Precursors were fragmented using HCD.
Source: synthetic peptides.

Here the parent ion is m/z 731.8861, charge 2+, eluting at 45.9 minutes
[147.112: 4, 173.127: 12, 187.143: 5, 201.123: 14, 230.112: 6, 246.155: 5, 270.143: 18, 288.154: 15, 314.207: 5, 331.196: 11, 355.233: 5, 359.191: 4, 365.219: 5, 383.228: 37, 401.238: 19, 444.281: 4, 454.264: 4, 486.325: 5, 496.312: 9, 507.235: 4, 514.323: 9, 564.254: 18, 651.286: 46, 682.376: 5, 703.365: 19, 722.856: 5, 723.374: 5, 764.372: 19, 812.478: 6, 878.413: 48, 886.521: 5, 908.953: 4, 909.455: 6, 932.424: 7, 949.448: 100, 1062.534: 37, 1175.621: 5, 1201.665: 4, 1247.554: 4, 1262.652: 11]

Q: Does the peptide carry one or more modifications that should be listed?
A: Yes. Mods: carbamidomethylation on C11.

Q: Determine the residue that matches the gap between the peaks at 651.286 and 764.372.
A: The match is leucine or isoleucine (L/I): gap 113.086, residue mass 113.084.

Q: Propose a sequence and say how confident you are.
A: SLSLIANLSGC(cam)TAR
Posterior probability: 99%

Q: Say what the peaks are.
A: 173.127: a2, 201.123: b2, 246.155: y2, 270.143: b3-H2O, 288.154: b3, 314.207: internal-LSL, 383.228: b4-H2O, 401.238: b4, 486.325: a5, 496.312: b5-H2O, 507.235: y4, 514.323: b5, 564.254: y5, 651.286: y6, 682.376: b7-NH3, 723.374: precursor-NH3++, 764.372: y7, 812.478: b8, 878.413: y8, 932.424: y9-NH3, 949.448: y9, 1062.534: y10, 1175.621: y11, 1262.652: y12